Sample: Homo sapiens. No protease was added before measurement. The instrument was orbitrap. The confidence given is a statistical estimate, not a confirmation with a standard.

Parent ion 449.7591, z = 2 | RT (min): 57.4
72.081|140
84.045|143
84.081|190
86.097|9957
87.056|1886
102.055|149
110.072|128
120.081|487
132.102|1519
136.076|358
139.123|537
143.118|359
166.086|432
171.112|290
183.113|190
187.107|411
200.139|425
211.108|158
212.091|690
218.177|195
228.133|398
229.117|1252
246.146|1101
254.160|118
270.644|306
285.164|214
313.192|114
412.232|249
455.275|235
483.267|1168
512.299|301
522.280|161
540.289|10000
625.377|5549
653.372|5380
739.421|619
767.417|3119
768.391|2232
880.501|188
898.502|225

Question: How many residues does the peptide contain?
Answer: Peptide length = 9 residues.

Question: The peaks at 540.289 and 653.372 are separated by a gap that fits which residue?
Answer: Observed 113.083, residue mass 113.084, matched to leucine or isoleucine (L/I).

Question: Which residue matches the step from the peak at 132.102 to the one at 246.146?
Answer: The match is asparagine (N): gap 114.044, residue mass 114.043.

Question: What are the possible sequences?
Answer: {"RPSAAGINL": "very strong"}

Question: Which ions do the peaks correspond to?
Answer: 86.097 = imm. L/I, 87.056 = imm. N, 132.102 = y1, 143.118 = internal GI-28, 171.112 = internal GI, 228.133 = y2-18, 229.117 = y2-17, 246.146 = y2, 254.160 = b2, 270.644 = b6(2+), 313.192 = a3, 412.232 = b4, 455.275 = a5, 483.267 = b5, 522.280 = b6-18, 540.289 = b6, 625.377 = a7, 653.372 = b7, 739.421 = a8, 767.417 = b8

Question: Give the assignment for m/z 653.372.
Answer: m/z 653.372 is due to b7, that is, the first 7 residues (RPSAAGI), charge 1+.

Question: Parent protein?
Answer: ATP-dependent RNA helicase A (DHX9, Q08211), residues 1140 to 1148.